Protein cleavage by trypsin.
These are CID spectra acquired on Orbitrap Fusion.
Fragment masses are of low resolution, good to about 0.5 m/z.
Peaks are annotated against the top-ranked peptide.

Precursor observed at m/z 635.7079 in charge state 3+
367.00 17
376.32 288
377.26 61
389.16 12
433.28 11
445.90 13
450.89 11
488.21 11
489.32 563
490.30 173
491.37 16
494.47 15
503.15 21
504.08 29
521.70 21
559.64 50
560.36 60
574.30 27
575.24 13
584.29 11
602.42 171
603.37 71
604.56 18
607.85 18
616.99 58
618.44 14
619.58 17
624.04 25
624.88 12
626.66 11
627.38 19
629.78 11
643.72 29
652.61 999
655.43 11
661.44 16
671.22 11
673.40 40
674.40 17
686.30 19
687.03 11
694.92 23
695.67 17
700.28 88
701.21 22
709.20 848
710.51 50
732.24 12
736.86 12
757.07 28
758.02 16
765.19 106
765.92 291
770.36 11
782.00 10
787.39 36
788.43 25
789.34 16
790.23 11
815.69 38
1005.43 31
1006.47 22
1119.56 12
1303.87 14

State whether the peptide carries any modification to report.
Yes. Modification(s): a TMT 6/10/11-plex tag on the N-terminus and a TMT 6/10/11-plex tag on K14.

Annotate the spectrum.
m/z 376.32: y1
m/z 377.26: y1 13C
m/z 489.32: y2
m/z 490.30: y2 13C
m/z 503.15: b8++
m/z 574.30: b4
m/z 575.24: b4 13C
m/z 602.42: y3
m/z 603.37: y3 13C
m/z 616.99: b10++
m/z 652.61: b11++
m/z 673.40: y4
m/z 674.40: y4 13C
m/z 700.28: b12-H2O++ or b12-NH3++
m/z 709.20: b12++
m/z 765.92: b13++
m/z 787.39: y5
m/z 1005.43: b8
m/z 1006.47: b8 13C

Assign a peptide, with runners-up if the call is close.
1. (tmt)-SGSISQTDLNAIIK(tmt), probability 99%